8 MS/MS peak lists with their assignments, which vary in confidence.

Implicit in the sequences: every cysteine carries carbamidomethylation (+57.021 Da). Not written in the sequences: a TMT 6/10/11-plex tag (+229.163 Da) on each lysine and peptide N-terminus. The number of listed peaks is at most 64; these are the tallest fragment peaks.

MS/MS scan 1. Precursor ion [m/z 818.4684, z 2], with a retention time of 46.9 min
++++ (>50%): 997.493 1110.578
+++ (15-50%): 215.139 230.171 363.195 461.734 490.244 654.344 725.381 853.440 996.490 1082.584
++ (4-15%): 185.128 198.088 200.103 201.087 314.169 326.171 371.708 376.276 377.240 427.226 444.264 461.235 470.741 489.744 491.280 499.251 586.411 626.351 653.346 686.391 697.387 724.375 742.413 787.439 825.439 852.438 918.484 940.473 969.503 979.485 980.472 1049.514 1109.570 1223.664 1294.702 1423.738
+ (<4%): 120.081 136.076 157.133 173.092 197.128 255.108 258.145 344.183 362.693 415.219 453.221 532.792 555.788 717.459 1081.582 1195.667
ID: VDLETMMPLK via the M+1 peak (medium)
Fragment matches:
376.276 → y1
586.411 → y3
717.459 → y4
444.264 → b2
686.391 → b4
787.439 → b5
918.484 → b6
1049.514 → b7
230.171 → cleaved tag

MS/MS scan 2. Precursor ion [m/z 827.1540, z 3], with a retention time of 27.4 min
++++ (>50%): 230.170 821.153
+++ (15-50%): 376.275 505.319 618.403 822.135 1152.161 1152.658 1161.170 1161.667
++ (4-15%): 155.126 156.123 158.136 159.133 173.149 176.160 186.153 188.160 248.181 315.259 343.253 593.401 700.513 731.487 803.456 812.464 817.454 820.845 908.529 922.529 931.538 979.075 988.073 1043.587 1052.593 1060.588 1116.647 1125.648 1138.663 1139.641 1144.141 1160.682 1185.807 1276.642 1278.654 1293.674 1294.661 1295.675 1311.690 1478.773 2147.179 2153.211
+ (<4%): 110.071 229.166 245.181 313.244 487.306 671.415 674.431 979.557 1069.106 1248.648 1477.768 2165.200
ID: unidentified

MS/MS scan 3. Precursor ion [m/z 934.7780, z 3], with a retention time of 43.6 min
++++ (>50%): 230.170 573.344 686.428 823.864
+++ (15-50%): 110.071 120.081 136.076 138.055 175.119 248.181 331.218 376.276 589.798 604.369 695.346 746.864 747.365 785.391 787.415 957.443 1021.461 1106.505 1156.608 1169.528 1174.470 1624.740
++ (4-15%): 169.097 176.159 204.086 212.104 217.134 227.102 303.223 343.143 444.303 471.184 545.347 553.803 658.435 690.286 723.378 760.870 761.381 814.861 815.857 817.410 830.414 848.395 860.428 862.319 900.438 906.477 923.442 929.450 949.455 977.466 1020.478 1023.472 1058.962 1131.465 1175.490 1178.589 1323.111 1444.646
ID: TLEIPGNSDPNMIPDGDFNSYVR + a sodium ion in place of a proton (+21.982 Da) (site open) (low)
Fragment matches:
175.119 → y1
785.391 → y6
957.443 → y8
1169.528 → y10
1624.740 → y14
1058.962 → y19++
331.218 → b1
444.303 → b2
573.344 → b3
686.428 → b4
1178.589 → b9
303.223 → a1
545.347 → a3
658.435 → a4
343.143 → internal PNM
120.081 → imm F
136.076 → imm Y
230.170 → cleaved tag

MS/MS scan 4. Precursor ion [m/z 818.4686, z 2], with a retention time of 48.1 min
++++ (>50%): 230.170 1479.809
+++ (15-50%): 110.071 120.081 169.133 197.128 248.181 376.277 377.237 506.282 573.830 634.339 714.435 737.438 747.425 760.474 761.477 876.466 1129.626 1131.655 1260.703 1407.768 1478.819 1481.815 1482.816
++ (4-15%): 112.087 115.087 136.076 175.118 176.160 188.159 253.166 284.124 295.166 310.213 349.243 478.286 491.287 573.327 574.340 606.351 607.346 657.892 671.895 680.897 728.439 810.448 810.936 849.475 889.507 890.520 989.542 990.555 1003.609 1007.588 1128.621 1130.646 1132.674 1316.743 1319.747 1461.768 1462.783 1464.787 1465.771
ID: FEQLELRPVLY (high)
Modifications: only the fixed ones
Share of listed intensity explained: 38%
Bonds covered: 8 of 10
Fragment matches:
295.166 → y2
491.287 → y4
760.474 → y6
889.507 → y7
1130.646 → y9
377.237 → b1
506.282 → b2
634.339 → b3
747.425 → b4
876.466 → b5
989.542 → b6
573.327 → b7++
1128.621 → b7-NH3
349.243 → a1
478.286 → a2
606.351 → a3
310.213 → internal PVL
112.087 → imm R-NH3
120.081 → imm F
136.076 → imm Y
230.170 → cleaved tag
1131.655 → y9 13C

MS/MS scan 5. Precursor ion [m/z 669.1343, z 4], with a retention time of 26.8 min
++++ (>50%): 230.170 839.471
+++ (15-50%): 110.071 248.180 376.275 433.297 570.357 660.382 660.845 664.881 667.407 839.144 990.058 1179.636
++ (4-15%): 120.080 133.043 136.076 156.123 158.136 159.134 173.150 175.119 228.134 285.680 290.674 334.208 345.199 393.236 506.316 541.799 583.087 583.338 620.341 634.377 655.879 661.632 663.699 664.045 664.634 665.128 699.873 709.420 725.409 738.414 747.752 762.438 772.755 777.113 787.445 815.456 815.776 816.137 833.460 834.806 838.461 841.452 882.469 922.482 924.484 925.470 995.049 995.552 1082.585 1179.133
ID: DKSKEFQLFSSPHGK with a sodium ion in place of a proton (+21.982 Da); the site is not settled (low)
Fragment matches:
376.275 → y1
433.297 → y2
570.357 → y3
285.680 → y3++
667.407 → y4
334.208 → y4++
777.113 → y14+++
583.087 → y14++++
345.199 → b1
747.752 → b13+++
995.049 → b11-H2O++
995.552 → b11-NH3++
664.634 → prec-H2O++++
664.881 → prec-NH3++++
110.071 → imm H
120.080 → imm F
230.170 → cleaved tag
583.338 → y14++++ 13C
665.128 → prec-NH3++++ 13C

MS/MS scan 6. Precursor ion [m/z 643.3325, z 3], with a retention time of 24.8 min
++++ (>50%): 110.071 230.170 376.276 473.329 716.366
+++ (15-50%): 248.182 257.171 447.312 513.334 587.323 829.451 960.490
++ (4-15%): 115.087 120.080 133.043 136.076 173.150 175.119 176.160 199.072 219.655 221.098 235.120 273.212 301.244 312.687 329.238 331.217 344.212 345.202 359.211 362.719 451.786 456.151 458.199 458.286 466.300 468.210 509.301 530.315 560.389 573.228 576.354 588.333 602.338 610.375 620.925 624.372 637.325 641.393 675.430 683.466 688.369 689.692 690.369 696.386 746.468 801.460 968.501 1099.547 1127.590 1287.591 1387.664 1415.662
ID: EVEELMEDT(-h2o)QHK (medium); EVEELME(-h2o)DTQHK (very low)
Protein: Dickkopf-related protein 3 (DKK3, Q9UBP4)
Location: 53-64
Fragment matches (best match):
376.276 → y1
513.334 → y2
257.171 → y2++
641.393 → y3
362.719 → y4++
968.501 → y6
1099.547 → y7
359.211 → b1
458.286 → b2
587.323 → b3
716.366 → b4
829.451 → b5
960.490 → b6
1287.591 → b9
1415.662 → b10
624.372 → y3-NH3
312.687 → y3-NH3++
331.217 → a1
688.369 → a4
801.460 → a5
1387.664 → a10
637.325 → prec-H2O+++
199.072 → internal DT(-h2o)
110.071 → imm H
230.170 → cleaved tag

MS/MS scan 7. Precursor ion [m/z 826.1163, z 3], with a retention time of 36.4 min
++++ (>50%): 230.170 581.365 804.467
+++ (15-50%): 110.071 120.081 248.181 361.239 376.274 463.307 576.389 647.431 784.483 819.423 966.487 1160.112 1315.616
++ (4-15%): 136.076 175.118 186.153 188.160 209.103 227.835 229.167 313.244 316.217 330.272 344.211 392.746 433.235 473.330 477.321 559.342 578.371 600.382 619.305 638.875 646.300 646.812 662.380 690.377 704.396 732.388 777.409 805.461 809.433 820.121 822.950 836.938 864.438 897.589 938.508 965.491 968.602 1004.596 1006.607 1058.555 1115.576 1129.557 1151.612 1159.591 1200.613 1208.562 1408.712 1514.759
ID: NW(diox)GLSFYADKPETTK (fairly high)
Modifications: dioxidation on W2
Share of listed intensity explained: 51%
Bonds covered: 12 of 14
Protein: Alpha-1-acid glycoprotein 2 (ORM2, P19652)
Location: 139-153
Fragment matches:
376.274 → y1
477.321 → y2
578.371 → y3
804.467 → y5
581.365 → y6++
638.875 → y7++
344.211 → b1
619.305 → b3
732.388 → b4
819.423 → b5
966.487 → b6
1129.557 → b7
1315.616 → b9
836.938 → b10++
690.377 → y4-NH3
1058.555 → y14-NH3++
316.217 → a1
704.396 → a4
820.121 → prec-H2O+++
120.081 → imm F
136.076 → imm Y
230.170 → cleaved tag

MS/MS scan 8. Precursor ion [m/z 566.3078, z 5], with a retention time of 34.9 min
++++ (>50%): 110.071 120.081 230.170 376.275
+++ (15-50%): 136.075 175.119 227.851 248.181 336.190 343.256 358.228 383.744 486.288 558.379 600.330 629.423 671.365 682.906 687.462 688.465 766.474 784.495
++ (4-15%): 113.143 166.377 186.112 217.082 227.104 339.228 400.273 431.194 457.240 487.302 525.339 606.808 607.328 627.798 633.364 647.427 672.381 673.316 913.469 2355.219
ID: no confident match

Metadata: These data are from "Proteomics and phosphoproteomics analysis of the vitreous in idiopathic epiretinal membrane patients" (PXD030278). Sample organism: Homo sapiens. The study characterizes the vitreous proteome and phosphoproteome of patients with idiopathic epiretinal membrane, compared with patients with idiopathic macular hole as controls, to find fibrosis-related biomarkers and therapeutic targets. Samples were TMT-labelled and pooled, with parallel reaction monitoring used for verification. Recorded for this sample: material: vitreous humor. The proteins were cleaved with trypsin. Which instrument and fragmentation? Orbitrap Exploris 480 and HCD.